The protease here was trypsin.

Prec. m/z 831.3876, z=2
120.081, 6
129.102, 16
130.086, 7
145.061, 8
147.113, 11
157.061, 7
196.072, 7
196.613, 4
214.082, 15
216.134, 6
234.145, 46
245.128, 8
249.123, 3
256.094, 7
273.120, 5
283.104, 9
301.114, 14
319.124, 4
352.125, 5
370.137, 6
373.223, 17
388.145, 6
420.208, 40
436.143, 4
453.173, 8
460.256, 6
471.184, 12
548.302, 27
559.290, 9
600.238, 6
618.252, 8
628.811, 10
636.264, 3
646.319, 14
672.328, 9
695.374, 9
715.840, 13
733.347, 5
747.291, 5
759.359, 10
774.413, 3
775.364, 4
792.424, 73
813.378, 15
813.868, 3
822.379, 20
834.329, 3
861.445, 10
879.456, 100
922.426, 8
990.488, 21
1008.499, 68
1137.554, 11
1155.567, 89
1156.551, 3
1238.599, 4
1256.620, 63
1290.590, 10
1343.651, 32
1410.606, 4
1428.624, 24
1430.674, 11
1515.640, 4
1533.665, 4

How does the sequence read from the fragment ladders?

The precursor sits at m/z 831.3876 with charge 2+, so the neutral mass is 1660.761 Da.

Reading from the C-terminal end, the y series starts at water plus a proton (19.018):
y1 147.113: +128.095 = K
y2 234.145: +87.032 = S
y(n) 420.208: +186.063 = a mass that would fit W, or A + D, or E + G
y(n) 548.302: +128.094 = K
y(n) 695.374: +147.072 = F
y(n) 792.424: +97.050 = P
y(n) 879.456: +87.032 = S
y(n) 1008.499: +129.043 = E
y(n) 1155.567: +147.068 = F
y(n) 1256.620: +101.053 = T
y(n) 1343.651: +87.031 = S
y(n) 1430.674: +87.023 = S
What is left from the last y ion to MH+: 231.09 = an open gap

b series, read from the N-terminus, beginning at a proton (1.007):
b2 145.061: +144.054 = a mass that would fit G + S
b4 319.124: +174.063 = maybe S + S
b(n) 1428.624: +1109.500 = an open gap
From the last b ion to the whole peptide (MH+, less water): 215.13 = a mass that would fit K + S

Across the two ladders, b 145.061 to the complement of y 1430.674: 87.04 = S

Putting the steps together: [gap 144.054]SSSTFESPFK[gap 186.063]SK. This is not a full sequence.

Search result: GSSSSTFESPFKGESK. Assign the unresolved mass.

144.054 = GS (calculated 144.053)
186.063 = GE (calculated 186.064)
Its calculated mass is 1660.758 Da, and the precursor gives 1660.761.

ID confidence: 99%
Interpreted peaks: 879.46 [y_8] | 1155.57 [y_10] | 792.42 [y_7] | 1008.50 [y_9] | 1256.62 [y_11] | 234.15 [y_2] | 420.21 [y_4] | 1343.65 [y_12] | 548.30 [y_5] | 1428.62 [b_14] | 990.49 [y_9-H2O] | 822.38 [precursor-H2O++] | 373.22 [int. PFK] | 129.10 [y_1-H2O] | 214.08 [b_3-H2O] | 301.11 [b_4-H2O] | 646.32 [int. PFKGES] | 715.84 [y_13++] | 1137.55 [y_10-H2O] | 1430.67 [y_13] | 147.11 [y_1] | 628.81 [y_11++] | 861.45 [y_8-H2O] | 759.36 [y_14++] | 672.33 [y_12++] | 559.29 [int. PFKGE] | 695.37 [y_6] | 145.06 [b_2] | 245.13 [int. PF] | 130.09 [y_1-NH3] | 460.26 [int. SPFK] | 216.13 [y_2-H2O] | 120.08 [imm. F] | 388.15 [b_5-H2O] | 1238.60 [y_11-H2O] | 1410.61 [b_14-H2O] | 319.12 [b_4] | 774.41 [y_7-H2O] | 636.26 [b_7-H2O] | 249.12 [int. TF]